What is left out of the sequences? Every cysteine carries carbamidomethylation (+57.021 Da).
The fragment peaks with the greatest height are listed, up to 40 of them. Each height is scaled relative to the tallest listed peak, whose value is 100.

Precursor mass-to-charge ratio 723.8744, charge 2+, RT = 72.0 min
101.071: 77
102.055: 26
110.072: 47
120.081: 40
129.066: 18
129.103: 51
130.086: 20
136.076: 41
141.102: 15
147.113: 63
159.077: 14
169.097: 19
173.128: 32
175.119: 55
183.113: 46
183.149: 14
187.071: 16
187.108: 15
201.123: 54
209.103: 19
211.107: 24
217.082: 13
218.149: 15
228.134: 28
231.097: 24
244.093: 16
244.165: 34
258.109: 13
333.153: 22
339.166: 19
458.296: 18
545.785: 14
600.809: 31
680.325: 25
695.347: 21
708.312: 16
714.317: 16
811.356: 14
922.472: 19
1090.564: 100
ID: EVQPANIQQYTR 90%
PTMs: none
Formula: C62H99N19O21
Calculated mass: 1445.7263 Da
Share of listed intensity explained: 41%
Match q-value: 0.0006
Source protein: Moesin/ezrin/radixin homolog 1 (frm-1, G5EEG8)
Position in protein: 674-685
Organism: Caenorhabditis elegans
Neutral mass: 1445.734 Da
Residues whose order the peaks leave open: E1-Q3, P4-A5, N6-I7, Q8-T11
Assignments: 101.071: imm Q, 102.055: a1, 136.076: imm Y, 175.119: y1, 201.123: a2, 211.107: b2-H2O, 339.166: b3-H2O, 545.785: y9 2+, 600.809: y10-H2O 2+, 695.347: y5, 922.472: y7, 1090.564: y9

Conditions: Species in the dataset: Caenorhabditis elegans and Homo sapiens. For digestion, trypsin was used. Acquisition: HCD on Q Exactive HF.